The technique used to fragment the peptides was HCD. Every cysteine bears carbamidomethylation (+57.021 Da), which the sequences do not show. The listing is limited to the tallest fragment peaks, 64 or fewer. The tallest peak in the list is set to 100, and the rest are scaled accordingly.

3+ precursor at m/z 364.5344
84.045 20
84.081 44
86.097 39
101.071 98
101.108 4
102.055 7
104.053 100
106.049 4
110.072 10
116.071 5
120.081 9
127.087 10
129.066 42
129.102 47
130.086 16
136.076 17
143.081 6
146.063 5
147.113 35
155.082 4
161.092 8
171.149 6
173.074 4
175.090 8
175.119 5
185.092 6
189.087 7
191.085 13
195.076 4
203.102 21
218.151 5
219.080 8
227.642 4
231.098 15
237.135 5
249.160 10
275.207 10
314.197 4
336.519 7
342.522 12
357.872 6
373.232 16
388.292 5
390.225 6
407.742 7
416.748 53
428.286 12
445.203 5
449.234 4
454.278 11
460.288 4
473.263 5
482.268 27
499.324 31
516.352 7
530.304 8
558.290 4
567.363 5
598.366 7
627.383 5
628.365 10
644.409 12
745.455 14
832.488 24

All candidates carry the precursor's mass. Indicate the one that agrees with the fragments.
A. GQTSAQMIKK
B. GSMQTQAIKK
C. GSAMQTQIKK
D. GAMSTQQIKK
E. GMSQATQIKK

Candidate D. Matched b and y ions: 4 for A, 3 for B, 6 for C, 11 for D and 4 for E.

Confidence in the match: 99%
Fragment annotation:
- y1, 147.113
- y2, 275.207
- y3, 388.292
- y4, 516.352
- y5, 644.409
- y6, 745.455
- y6^2, 373.232
- y7, 832.488
- y7^2, 416.748
- y8^2, 482.268
- b2, 129.066
- y1-18, 129.102
- y1-17, 130.086
- y4-17, 499.324
- y5-17, 627.383
- y5-17^2, 314.197
- y7-18^2, 407.742
- y8-18^2, 473.263
- a2, 101.071
- int(ST-28), 161.092
- int(ST), 189.087
- int(MS-28), 191.085
- int(MS), 219.080
- int(STQQ), 445.203
- immonium Q-17, 84.045
- immonium K-17, 84.081
- immonium L/I, 86.097
- immonium K, 101.108
- immonium M, 104.053